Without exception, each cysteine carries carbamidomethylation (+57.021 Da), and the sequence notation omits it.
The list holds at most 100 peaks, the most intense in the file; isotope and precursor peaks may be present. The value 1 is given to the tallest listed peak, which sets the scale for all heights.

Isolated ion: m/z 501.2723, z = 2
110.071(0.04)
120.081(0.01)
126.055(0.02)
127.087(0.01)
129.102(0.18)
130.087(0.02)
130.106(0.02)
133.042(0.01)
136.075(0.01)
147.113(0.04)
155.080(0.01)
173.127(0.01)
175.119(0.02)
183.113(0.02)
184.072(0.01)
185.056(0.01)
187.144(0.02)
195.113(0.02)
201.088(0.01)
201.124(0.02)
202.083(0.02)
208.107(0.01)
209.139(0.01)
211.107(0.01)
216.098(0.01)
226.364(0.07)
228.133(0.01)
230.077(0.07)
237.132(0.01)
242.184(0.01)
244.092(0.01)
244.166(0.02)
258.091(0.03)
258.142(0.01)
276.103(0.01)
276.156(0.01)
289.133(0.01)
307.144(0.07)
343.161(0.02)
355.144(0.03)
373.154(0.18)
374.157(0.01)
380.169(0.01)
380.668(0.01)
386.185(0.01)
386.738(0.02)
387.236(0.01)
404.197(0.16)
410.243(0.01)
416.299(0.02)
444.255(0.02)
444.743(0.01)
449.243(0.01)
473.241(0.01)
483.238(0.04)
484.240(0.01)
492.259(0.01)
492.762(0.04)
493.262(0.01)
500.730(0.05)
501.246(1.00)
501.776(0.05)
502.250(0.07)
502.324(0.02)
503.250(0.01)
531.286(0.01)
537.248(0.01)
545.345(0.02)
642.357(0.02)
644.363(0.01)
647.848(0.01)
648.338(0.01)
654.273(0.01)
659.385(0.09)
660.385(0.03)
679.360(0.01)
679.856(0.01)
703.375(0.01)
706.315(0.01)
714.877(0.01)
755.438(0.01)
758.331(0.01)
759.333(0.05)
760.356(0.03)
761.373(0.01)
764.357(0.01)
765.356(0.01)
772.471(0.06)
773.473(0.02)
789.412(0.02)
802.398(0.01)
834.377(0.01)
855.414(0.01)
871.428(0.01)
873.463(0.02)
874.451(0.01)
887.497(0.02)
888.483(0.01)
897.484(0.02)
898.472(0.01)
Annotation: 147.113 [y1], 416.299 [y3], 545.345 [y4], 659.385 [y5], 772.471 [y6], 386.738 [y6^2], 887.497 [y7], 444.255 [y7^2], 230.077 [b2], 343.161 [b3], 129.102 [y1-H2O], 130.087 [y1-NH3], 642.357 [y5-NH3], 755.438 [y6-NH3], 202.083 [a2], 492.259 [parent-H2O^2], 492.762 [parent-NH3^2], 130.106 [y1-H2O iso1], 387.236 [y6^2 iso1], 493.262 [parent-NH3^2 iso1], 660.385 [y5 iso1], 773.473 [y6 iso1]
Best candidate: NDLNELRK - 99%
Calculated mass: 1000.5302 Da; Precursor mass error: -0.1 ppm; Backbone bonds with an ion: 6 of 7; Protein match: Unconventional myosin-Vb (MYO5B, Q9ULV0); Protein positions: 1214-1221; Taxon: Homo sapiens; Measured neutral mass: 1000.530 Da

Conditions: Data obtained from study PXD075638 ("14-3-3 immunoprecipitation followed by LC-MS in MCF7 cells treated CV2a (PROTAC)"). The biological material was derived from Homo sapiens. Recorded for this sample: strain: MCF7; material: cells; extract: pan-14-3-3 immunoprecipitation. The proteins underwent trypsin digestion. The mass spectrometer used was Orbitrap Exploris 480, with HCD as the fragmentation method.